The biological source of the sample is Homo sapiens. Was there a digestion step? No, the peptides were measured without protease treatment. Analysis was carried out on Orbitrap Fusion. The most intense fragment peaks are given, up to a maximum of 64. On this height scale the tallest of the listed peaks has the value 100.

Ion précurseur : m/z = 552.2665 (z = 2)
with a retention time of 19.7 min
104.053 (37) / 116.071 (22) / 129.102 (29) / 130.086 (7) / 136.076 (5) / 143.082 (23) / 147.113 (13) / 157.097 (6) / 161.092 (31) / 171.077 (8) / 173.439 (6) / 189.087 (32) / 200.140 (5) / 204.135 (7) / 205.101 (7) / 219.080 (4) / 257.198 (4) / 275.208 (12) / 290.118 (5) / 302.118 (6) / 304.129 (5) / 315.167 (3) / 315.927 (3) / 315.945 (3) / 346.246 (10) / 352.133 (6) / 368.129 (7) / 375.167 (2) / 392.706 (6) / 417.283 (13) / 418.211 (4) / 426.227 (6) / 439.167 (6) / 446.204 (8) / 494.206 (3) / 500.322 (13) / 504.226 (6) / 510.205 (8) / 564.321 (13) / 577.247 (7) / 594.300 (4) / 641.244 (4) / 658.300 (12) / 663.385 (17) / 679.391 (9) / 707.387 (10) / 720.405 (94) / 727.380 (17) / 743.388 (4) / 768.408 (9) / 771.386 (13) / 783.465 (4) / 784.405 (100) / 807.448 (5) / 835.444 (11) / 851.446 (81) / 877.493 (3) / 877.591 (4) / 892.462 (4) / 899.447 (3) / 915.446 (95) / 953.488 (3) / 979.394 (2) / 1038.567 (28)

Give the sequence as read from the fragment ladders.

The neutral mass of the precursor (m/z 552.2665, 2+) is 1102.518 Da.

y ions read from the C-terminal end; the starting point is water plus a proton (19.018):
y1 147.113: +128.095 = K
y2 275.208: +128.095 = K
y3 346.246: +71.038 = A
y4 417.283: +71.037 = A
y5 564.321: +147.038 = M(+15.99)
y6 727.380: +163.059 = Y
y7 784.405: +57.025 = G
y8 915.446: +131.041 = M
Taking the last y ion from MH+ leaves 188.08 = possibly G + M, or S + T

Reading, N- to C-terminus: <gap 188.08>MGYM[Oxidation]AAKK (unresolved stretches are given as masses).

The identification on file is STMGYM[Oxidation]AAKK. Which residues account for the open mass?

188.08: ST, 188.080 by calculation
Total: 1102.515 Da calculated, 1102.518 Da from the precursor.

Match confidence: 99%
Annotation: {"y_1": 147.113, "y_2": 275.208, "y_3": 346.246, "y_4": 417.283, "y_5": 564.321, "y_6": 727.380, "y_7": 784.405, "y_7^2": 392.706, "y_8": 915.446, "b_2": 189.087, "y_1-H2O": 129.102, "y_1-NH3": 130.086, "y_2-H2O": 257.198, "y_5-CH4SO": 500.322, "y_6-CH4SO": 663.385, "y_7-CH4SO": 720.405, "y_8-CH4SO": 851.446, "b_2-H2O": 171.077, "b_3-H2O": 302.118, "a_2": 161.092, "int AA": 143.082, "int AK": 200.140, "int M[Oxidation]A": 219.080, "int TMG": 290.118, "int MGY": 352.133, "int GYM[Oxidation]": 368.129, "int M[Oxidation]AAK": 418.211, "int GYM[Oxidation]A": 439.167, "imm(M)": 104.053, "imm(Y)": 136.076}